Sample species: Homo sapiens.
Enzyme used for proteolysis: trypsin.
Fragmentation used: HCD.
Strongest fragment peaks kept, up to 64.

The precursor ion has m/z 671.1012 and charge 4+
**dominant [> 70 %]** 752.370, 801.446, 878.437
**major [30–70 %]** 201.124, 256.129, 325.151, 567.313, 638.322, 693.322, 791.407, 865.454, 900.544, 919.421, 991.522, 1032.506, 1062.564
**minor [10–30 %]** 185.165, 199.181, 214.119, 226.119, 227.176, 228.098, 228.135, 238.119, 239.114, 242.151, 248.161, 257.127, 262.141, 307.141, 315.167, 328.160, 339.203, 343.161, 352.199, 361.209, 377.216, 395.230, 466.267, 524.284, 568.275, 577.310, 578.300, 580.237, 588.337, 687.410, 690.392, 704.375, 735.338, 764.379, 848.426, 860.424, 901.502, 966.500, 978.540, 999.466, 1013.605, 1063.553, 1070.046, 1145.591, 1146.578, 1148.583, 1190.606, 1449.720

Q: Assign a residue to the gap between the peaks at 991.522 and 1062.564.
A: The gap equals 71.042 and corresponds to alanine (A), which has a residue mass of 71.037.

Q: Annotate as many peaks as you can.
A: 201.12 -> b2, 226.12 -> internal-PGA, 238.12 -> internal-PAS-18, 242.15 -> internal-GAI, 248.16 -> y2, 256.13 -> internal-PAS, 328.16 -> internal-QQA, 339.20 -> internal-PGAI, 343.16 -> internal-PASS, 352.20 -> internal-ITH, 377.22 -> y3-18, 395.23 -> y3, 466.27 -> y4, 567.31 -> y5, 577.31 -> internal-PGAITH, 704.38 -> y6, 791.41 -> y7, 860.42 -> y8-18, 865.45 -> y25^3, 878.44 -> y8, 991.52 -> y9, 1062.56 -> y10, 1070.05 -> y20^2, 1148.58 -> y22-17^2, 1190.61 -> y11, 1449.72 -> y13

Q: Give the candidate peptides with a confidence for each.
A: SIPASSPGAITHIMQQALSSHTAFTK
Confidence: 99%

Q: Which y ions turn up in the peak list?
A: y2, y3, y4, y5, y6, y7, y8, y9, y10, y11, y13, y20 and y25.

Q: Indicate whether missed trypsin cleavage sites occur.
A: The peptide contains none.

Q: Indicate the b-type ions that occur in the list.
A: b2.